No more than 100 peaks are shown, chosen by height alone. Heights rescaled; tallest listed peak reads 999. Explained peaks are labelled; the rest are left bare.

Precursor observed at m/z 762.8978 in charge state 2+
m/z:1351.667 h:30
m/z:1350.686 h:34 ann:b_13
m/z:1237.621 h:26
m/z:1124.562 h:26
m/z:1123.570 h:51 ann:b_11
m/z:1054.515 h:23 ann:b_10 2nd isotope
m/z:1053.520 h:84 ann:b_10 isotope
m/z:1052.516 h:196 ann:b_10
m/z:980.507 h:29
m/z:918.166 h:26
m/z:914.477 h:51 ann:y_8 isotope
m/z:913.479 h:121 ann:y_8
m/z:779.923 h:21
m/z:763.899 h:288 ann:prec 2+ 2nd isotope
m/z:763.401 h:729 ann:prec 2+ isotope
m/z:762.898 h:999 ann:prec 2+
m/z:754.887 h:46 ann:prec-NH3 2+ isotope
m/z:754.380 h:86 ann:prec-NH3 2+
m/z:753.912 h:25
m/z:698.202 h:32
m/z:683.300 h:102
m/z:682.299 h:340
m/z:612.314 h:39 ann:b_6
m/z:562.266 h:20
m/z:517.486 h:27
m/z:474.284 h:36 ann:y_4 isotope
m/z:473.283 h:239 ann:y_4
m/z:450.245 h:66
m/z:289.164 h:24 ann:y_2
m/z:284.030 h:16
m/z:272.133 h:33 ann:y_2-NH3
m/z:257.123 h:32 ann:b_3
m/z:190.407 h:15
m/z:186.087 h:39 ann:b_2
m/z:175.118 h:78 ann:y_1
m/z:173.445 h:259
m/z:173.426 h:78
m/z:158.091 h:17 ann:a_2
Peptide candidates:
1. ANAQARPVEDALNR - almost certain
Modifications: none
Formula: C62H105N23O22
Calculated monoisotopic mass: 1523.7805 Da
Mass error: +0.4 ppm
Bonds covered: 7 of 13
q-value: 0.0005
Source protein: ATP-dependent DNA helicase PcrA (pcrA, Q18D66)
Taxon: Clostridioides difficile
Observed mass: 1523.781 Da

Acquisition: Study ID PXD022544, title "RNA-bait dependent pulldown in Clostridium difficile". Species: Clostridioides difficile 630. Bait RNAs coupled to adaptor-biotin streptavidin Dynabeads M-270; lysate applied, washed, eluted with LDS sample buffer; LC-MS/MS on Orbitrap Fusion. Sample details: strain: 630; material: cell lysate; extract: RNA-bait pull-down eluate (streptavidin beads). The protease here was trypsin. How were the spectra acquired? On Orbitrap Fusion, using HCD.